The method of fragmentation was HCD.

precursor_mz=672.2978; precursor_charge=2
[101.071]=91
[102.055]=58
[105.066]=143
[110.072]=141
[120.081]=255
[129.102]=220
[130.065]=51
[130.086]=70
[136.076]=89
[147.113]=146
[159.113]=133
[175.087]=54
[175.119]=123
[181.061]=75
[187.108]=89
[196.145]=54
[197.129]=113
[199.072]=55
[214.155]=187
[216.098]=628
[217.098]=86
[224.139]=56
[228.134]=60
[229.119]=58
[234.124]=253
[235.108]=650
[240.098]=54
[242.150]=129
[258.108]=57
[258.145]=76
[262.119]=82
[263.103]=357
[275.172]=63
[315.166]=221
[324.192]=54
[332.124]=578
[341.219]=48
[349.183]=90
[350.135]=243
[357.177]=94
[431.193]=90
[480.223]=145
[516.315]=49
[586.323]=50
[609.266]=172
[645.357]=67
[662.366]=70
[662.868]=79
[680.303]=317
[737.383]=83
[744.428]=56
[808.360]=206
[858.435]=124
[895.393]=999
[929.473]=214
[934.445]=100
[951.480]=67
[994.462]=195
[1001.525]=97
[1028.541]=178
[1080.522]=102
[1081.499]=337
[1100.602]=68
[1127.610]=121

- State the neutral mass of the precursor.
  Computed: 1342.581 Da. Method: (m/z − 1.00728) × 2.

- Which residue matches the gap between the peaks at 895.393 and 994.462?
  gap=99.069; residue=valine (V); residue mass=99.068

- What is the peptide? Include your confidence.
  DFSVSQAEMSSR
Confidence in the match: 99%

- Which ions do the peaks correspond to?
  101.071: imm(Q), 102.055: imm(E), 120.081: imm(F), 159.113: int(SV-CO), 175.119: y1, 187.108: int(SV), 216.098: int(SQ), 235.108: a2, 263.103: b2, 315.166: int(VSQ), 332.124: b3-H2O, 349.183: y3, 350.135: b3, 431.193: b4-H2O, 480.223: y4, 609.266: y5, 680.303: y6, 808.360: y7, 895.393: y8, 994.462: y9, 1081.499: y10

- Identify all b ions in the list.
  b2 and b3.